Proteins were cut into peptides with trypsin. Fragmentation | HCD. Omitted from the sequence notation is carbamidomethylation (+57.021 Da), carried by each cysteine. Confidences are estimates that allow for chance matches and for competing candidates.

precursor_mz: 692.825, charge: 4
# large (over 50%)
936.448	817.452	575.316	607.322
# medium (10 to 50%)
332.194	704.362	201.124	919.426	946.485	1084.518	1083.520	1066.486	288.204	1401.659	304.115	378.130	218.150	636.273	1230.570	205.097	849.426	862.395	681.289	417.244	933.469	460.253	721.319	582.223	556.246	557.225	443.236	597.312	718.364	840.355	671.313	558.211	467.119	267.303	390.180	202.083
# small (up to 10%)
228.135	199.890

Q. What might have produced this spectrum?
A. GFFDDVQGVTSDVGNFFSNQFQNAK
Match confidence: confident, 99%

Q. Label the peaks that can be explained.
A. y2-NH3 = 201.12, int. SN = 202.08, b2 = 205.10, y2 = 218.15, int. VQ = 228.14, int. TSD = 304.12, y3 = 332.19, int. FDD = 378.13, int. NQF = 390.18, y4 = 460.25, b5 = 582.22, y5 = 607.32, b6 = 681.29, y7 = 849.43, y8-NH3 = 919.43, y8 = 936.45, b10 = 1066.49, y9 = 1083.52, y9 iso1 = 1084.52, y12 = 1401.66

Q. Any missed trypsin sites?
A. It has none.

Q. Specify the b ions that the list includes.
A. b2, b5, b6 and b10.

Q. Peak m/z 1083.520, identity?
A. m/z 1083.520: y9, the last 9 residues (FSNQFQNAK), charge 1+.